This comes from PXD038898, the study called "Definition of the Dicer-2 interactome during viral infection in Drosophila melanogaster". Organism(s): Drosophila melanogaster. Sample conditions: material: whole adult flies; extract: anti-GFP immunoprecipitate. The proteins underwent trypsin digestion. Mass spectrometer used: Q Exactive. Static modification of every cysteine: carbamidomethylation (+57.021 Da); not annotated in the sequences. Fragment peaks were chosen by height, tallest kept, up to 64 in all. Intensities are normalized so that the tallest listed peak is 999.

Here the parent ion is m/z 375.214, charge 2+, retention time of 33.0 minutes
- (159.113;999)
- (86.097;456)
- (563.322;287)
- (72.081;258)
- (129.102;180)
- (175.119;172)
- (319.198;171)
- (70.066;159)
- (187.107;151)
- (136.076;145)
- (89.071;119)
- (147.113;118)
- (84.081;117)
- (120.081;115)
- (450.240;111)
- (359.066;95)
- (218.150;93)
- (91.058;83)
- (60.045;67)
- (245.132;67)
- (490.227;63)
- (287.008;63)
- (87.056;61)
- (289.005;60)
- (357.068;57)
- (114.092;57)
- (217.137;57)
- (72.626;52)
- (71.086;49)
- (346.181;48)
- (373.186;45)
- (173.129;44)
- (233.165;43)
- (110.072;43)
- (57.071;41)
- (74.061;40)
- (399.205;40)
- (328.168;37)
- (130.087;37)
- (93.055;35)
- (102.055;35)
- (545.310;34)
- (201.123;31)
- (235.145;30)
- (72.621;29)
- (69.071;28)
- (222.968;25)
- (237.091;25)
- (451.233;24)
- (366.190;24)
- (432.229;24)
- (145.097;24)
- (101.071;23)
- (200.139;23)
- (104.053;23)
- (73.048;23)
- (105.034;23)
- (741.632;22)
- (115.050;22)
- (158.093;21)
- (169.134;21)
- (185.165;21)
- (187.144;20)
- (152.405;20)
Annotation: 60.05 a1, 72.08 immonium V, 74.06 immonium T, 84.08 immonium K-NH3, 86.10 immonium L/I, 104.05 immonium M, 129.10 y1-H2O, 130.09 y1-NH3, 147.11 y1, 159.11 a2, 187.11 b2, 200.14 y2-H2O, 201.12 y2-NH3, 217.14 internal IM-CO, 218.15 y2, 245.13 internal IM, 319.20 y3, 328.17 internal IMT-H2O, 346.18 internal IMT, 432.23 y4-H2O, 450.24 y4, 545.31 y5-H2O, 563.32 y5
Best candidate: SVIMTAK
Posterior probability: 0.95
Elemental formula: C32H60N8O10S
Explained intensity: 62%
Neutral mass: 748.413 Da